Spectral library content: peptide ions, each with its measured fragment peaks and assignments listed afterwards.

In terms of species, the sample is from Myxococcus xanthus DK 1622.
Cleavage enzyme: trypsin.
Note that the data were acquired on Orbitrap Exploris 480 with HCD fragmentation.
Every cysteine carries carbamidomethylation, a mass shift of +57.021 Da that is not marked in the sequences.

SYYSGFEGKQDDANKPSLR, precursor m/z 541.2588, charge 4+
251.103 53 b2
290.114 10
299.138 9
300.695 6 y5++
303.178 6
357.716 6 y6++
385.239 10
393.234 17 y7++
406.194 6
412.185 6
427.197 11
450.749 13 y8++
472.289 100 y4
484.791 20
489.245 9
500.588 6
506.234 19
508.259 6 y9++
525.269 21
527.334 11
532.263 18
533.281 6
535.596 13
537.251 46
542.927 23
554.613 30 y15+++
572.290 9 y10++
577.617 8
577.954 11
583.625 65 y16+++
592.277 20
600.384 10 y5
617.785 6
626.298 14
626.789 7
632.304 16
635.792 46
636.334 6 y11++
637.978 89 y17+++
664.851 34 y12++
692.333 14 y18+++
711.843 8
714.426 12 y6
720.362 9 y13-H2O++
720.848 48
728.375 6
729.371 23 y13++
741.407 6
767.387 6
783.452 9
785.464 8 y7
802.905 9 y14++
811.378 12
817.417 8
823.411 7
831.417 43 y15++
854.493 7
866.428 7
874.932 35 y16++
900.491 7 y8
940.428 8
1011.463 7
1015.524 7 y9
1143.587 7
Conf.: high, 99%